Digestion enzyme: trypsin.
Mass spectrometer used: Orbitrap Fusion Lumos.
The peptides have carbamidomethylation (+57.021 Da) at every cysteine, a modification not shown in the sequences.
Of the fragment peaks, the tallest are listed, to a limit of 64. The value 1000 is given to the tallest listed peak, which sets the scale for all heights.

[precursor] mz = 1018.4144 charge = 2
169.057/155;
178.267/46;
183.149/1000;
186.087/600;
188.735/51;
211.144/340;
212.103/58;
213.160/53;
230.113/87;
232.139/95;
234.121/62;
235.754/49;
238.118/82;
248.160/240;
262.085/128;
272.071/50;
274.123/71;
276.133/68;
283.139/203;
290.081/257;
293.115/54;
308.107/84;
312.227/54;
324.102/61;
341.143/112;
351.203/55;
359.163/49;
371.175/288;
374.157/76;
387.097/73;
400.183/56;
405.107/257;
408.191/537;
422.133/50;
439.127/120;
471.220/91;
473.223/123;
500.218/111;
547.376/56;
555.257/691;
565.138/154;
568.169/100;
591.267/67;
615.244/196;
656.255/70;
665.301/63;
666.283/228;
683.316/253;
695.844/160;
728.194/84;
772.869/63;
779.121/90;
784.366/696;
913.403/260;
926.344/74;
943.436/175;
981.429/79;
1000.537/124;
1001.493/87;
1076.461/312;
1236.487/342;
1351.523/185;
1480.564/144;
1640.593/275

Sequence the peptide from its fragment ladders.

The precursor ion (m/z 1018.4144, charge 2+) has a neutral mass of 2034.814 Da.

The y ions, taken from the C-terminus, build up from water plus a proton (19.018):
y2 248.160: +229.142 = tentatively K + T, order unknown
y3 408.191: +160.031 = C(+57.02)
y4 555.257: +147.066 = F
y5 683.316: +128.059 = Q
y6 784.366: +101.050 = T
y7 913.403: +129.037 = E
y8 1076.461: +163.058 = Y
y9 1236.487: +160.026 = C(+57.02)
y10 1351.523: +115.036 = D
y11 1480.564: +129.041 = E
y12 1640.593: +160.029 = C(+57.02)
Beyond the last y ion, up to the whole peptide (MH+): 395.23 = a gap of unknown composition

Stepping through the b ions from the N-terminus, beginning from a proton (1.007):
b2 186.087: +185.080 = tentatively A + N, or G + Q, order unknown
b3 283.139: +97.052 = P

Across the two ladders, b 283.139 to the complement of y 1640.593: 113.10 = L/I

Reading, N- to C-terminus: [185.080]PLCEDCYETQFC[229.142] (unresolved stretches are given as masses). L = Leu or Ile.

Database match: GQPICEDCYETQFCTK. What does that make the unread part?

- GQ: calculated 185.080, observed 185.080
- TK: calculated 229.143, observed 229.142
The whole peptide comes to 2034.812 Da, against 2034.814 measured.

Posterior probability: 99%
What each peak is: 183.149: int PI-CO, 784.366: y6, 555.257: y4, 186.087: b2, 408.191: y3, 1236.487: y9, 211.144: int PI, 1076.461: y8, 371.175: int PIC, 1640.593: y12, 913.403: y7, 405.107: int CED, 290.081: int CE, 683.316: y5, 248.160: y2, 666.283: y5-NH3, 283.139: b3, 615.244: int PICED, 1351.523: y10, 565.138: int CEDC, 1480.564: y11, 262.085: int CT, 439.127: int DCY, 500.218: int PICE, 568.169: int EDCY, 230.113: int TQ, 308.107: int FC, 387.097: int CED-H2O, 274.123: int IC, 276.133: int QF, 665.301: y5-H2O, 324.102: int CY, 212.103: int TQ-H2O, 293.115: int YE, 272.071: int CE-H2O